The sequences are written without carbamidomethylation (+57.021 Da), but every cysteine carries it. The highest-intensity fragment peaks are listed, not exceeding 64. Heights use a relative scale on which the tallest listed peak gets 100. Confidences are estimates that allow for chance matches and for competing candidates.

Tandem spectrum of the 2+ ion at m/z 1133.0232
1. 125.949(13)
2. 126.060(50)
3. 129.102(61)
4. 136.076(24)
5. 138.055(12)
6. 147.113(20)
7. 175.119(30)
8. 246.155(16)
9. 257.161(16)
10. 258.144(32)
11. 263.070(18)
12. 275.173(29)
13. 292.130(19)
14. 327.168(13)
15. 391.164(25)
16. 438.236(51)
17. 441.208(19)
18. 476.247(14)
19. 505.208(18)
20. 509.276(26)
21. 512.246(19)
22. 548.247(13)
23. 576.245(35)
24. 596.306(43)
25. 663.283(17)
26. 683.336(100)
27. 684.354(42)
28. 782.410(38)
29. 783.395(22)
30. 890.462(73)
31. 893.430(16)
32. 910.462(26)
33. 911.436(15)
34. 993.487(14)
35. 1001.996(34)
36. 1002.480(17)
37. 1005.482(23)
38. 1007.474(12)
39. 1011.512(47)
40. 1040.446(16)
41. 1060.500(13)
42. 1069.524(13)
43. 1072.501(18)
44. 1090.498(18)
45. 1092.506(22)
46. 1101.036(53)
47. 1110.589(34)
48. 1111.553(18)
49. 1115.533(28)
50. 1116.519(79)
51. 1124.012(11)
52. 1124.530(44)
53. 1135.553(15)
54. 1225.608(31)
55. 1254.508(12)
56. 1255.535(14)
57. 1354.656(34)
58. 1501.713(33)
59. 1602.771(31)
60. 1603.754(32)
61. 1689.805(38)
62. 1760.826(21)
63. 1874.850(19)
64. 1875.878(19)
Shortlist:
#1 M[Oxidation]DKNASTFEDVTQVSSAYQK	0.99
Molecular formula: C95H149N25O37S
Theoretical neutral mass: 2264.0267 Da
Share of listed intensity explained: 59%
Bond coverage: 18 of 19
Species: Homo sapiens
Measured neutral mass: 2264.032 Da
Annotation: 147.11 is y1 | 275.17 is y2 | 438.24 is y3 | 509.28 is y4 | 596.31 is y5 | 683.34 is y6 | 782.41 is y7 | 910.46 is y8 | 1011.51 is y9 | 1110.59 is y10 | 1225.61 is y11 | 1354.66 is y12 | 1501.71 is y13 | 1602.77 is y14 | 1689.81 is y15 | 1760.83 is y16 | 1874.85 is y17 | 1002.00 is y18^2 | 263.07 is b2 | 391.16 is b3 | 505.21 is b4 | 576.25 is b5 | 663.28 is b6 | 1040.45 is b9 | 1254.51 is b11 | 129.10 is y1-H2O | 257.16 is y2-H2O | 258.14 is y2-NH3 | 893.43 is y8-NH3 | 993.49 is y9-H2O | 327.17 is b3-CH4SO | 441.21 is b4-CH4SO | 512.25 is b5-CH4SO | 548.25 is a5 | 1124.01 is parent-H2O^2 | 292.13 is YQ internal | 136.08 is imm Y

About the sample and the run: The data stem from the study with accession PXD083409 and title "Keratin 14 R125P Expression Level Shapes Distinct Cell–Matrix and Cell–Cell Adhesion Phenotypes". Derived from Homo sapiens. Recorded for this sample: material: integrin adhesion complexes from keratinocytes; time: 72 h culture; extract: DTBP-crosslinked integrin adhesion complex isolation, in-gel trypsin digestion. The peptides come from proteins digested with trypsin. MS used: Q Exactive HF.